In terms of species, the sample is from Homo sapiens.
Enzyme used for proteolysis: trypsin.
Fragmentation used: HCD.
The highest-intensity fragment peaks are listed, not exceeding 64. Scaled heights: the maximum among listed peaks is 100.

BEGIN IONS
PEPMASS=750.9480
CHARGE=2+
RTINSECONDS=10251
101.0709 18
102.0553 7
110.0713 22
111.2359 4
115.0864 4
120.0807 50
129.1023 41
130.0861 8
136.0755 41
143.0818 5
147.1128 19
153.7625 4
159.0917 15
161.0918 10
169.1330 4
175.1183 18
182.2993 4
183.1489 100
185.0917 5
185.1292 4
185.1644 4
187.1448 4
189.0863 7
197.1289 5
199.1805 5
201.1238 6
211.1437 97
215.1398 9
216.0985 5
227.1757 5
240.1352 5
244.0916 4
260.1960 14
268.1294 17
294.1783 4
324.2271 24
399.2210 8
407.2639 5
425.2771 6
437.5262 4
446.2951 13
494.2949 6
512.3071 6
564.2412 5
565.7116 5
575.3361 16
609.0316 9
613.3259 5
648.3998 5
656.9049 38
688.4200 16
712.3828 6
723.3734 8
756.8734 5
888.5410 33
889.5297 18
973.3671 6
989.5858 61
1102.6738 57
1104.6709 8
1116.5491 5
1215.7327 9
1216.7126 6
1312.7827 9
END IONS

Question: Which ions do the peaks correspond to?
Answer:
y1	147.1128
y2	260.1960
y4	446.2951
y5	575.3361
y6	688.4200
y8	888.5410
y9	989.5858
y10	1102.6738
y11	1215.7327
y12	1312.7827
y12^2	656.9049
b2	189.0863
b4	399.2210
b5	512.3071
y1-H2O	129.1023
y1-NH3	130.0861
y12-NH3^2	648.3998
b3-H2O	268.1294
b5-H2O	494.2949
a2	161.0918
int. PLL	324.2271
int. PLLT	425.2771
Imm-E	102.0553

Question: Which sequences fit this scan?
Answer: TSPLLTSLIESVLK
Chance of being right: 0.99

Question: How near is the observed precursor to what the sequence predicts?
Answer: The computed m/z is 750.9478; the error is therefore +0.3 ppm.

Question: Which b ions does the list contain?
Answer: b2, b4 and b5.

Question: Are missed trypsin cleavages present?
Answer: Count: 0.

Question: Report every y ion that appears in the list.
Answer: y1, y2, y4, y5, y6, y8, y9, y10, y11 and y12.